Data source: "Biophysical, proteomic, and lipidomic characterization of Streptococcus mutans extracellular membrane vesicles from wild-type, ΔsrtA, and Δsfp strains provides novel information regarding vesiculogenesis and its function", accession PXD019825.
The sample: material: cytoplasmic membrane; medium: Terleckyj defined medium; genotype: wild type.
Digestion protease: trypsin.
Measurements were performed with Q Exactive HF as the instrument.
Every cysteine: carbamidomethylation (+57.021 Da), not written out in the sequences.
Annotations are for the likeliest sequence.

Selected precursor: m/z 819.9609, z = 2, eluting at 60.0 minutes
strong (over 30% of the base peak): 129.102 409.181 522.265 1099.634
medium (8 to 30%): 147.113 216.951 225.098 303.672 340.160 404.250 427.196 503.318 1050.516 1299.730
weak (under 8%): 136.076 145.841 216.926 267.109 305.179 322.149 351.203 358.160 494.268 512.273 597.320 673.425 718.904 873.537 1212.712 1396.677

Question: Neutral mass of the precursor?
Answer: The m/z less the proton mass (1.00728), all multiplied by 2, is 1637.907 Da.

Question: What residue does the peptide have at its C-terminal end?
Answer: It is lysine (K).

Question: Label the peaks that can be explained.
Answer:
147.113  y1
305.179  y3
404.250  y4
503.318  y5
673.425  y7
873.537  y9
1099.634  y11
1212.712  y12
1299.730  y13
718.904  y14^2+
340.160  b3
427.196  b4
129.102  y1-18
322.149  b3-18
409.181  b4-18
522.265  b5-18
225.098  int(HS)
597.320  int(PESLGI)

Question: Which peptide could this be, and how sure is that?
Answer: {"TTHSIPESLGIVVGTK": "very likely, 90%"}

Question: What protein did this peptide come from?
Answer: Ribonuclease J (rnj, A0AAX1K353), residues 136 to 151.

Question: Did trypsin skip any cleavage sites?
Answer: Count: 0.

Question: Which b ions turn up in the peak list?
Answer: b3 and b4.

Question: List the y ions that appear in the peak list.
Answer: y1, y3, y4, y5, y7, y9, y11, y12, y13 and y14.